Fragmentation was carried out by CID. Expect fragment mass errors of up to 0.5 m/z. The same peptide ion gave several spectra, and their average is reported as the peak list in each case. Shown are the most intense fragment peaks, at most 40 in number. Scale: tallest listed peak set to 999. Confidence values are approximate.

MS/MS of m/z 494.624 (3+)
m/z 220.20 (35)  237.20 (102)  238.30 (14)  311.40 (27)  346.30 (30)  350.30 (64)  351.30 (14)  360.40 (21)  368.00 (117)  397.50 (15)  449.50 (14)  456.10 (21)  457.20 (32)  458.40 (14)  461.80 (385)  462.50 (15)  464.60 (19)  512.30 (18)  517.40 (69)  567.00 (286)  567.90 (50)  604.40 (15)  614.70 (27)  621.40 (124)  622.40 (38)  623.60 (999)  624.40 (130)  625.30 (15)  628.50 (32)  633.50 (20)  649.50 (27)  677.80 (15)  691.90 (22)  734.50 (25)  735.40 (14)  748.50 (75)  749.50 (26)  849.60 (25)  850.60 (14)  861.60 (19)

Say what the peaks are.
237.20	b2
311.40	y5++
350.30	b3
351.30	b3 isotope
360.40	y3
368.00	y6++
461.80	y12+++
517.40	y9++
567.00	y10++
621.40	y5
622.40	y5 isotope
623.60	y11++
633.50	b6
691.90	y12++
734.50	y6
735.40	y6 isotope
748.50	b7
749.50	b7 isotope
849.60	y7
850.60	y7 isotope
861.60	b8

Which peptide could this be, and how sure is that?
#1 VHIVALDIFNGRK (99%)

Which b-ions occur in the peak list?
b2, b3, b6, b7 and b8.

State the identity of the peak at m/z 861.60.
The peak at m/z 861.60 is b8: the first 8 residues (VHIVALDI), charge 1+.